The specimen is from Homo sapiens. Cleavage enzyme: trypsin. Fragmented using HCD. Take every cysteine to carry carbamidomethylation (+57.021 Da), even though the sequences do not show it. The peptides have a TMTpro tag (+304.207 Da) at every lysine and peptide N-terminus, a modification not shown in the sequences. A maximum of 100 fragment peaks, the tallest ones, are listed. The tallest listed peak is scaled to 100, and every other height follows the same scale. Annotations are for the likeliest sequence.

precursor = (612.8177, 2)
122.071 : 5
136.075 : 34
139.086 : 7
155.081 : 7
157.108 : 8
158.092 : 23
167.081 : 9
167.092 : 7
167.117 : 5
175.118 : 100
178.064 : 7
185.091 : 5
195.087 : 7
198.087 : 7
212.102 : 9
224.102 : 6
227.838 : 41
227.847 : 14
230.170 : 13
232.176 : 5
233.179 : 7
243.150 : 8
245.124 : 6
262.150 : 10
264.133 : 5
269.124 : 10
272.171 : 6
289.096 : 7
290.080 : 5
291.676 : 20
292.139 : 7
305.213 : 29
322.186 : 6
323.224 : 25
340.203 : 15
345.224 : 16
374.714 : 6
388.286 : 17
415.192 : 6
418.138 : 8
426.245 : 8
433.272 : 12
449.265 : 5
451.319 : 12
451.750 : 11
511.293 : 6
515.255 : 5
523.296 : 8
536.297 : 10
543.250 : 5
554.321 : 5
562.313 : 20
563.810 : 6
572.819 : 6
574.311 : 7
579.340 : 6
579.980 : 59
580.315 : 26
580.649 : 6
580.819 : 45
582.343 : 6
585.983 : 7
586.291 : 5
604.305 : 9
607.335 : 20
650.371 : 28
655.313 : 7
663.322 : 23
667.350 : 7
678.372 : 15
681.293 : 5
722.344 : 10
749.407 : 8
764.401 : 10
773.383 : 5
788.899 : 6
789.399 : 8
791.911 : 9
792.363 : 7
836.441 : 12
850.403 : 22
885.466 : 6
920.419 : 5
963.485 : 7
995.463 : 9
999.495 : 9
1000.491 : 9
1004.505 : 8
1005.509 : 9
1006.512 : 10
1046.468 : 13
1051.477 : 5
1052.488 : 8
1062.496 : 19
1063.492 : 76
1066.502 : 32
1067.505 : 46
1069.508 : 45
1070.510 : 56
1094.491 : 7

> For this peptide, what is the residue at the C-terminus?
R = arginine.

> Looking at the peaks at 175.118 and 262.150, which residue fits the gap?
The peaks are 87.032 apart, matching serine (S) with residue mass 87.032.

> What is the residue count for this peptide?
Residue count: 7.

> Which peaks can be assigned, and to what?
y1 +R (175.118) | y2 +S (262.150) | y5 +CQL (663.322) | y6 +E (792.363) | b1 +Q (433.272) | b2 +E (562.313) | b3 +C (722.344) | b4 +Q (850.403) | b5 +L (963.485) | y1-H2O (157.108) | y1-NH3 (158.092) | y2-NH3 (245.124) | precursor-NH3++ (604.305) | cleaved tag (305.213)

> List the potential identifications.
QECQLSR
P(correct): 98%

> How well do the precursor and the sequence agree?
The theoretical m/z is 612.8199, which gives an error of -3.6 ppm.

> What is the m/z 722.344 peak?
The ion b3 gives the peak at m/z 722.344; it corresponds to the first 3 residues (QEC), charge 1+.

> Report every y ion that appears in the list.
y1, y2, y5 and y6.

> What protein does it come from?
KN motif and ankyrin repeat domain-containing protein 2 (KANK2, Q63ZY3), residues 560 to 566.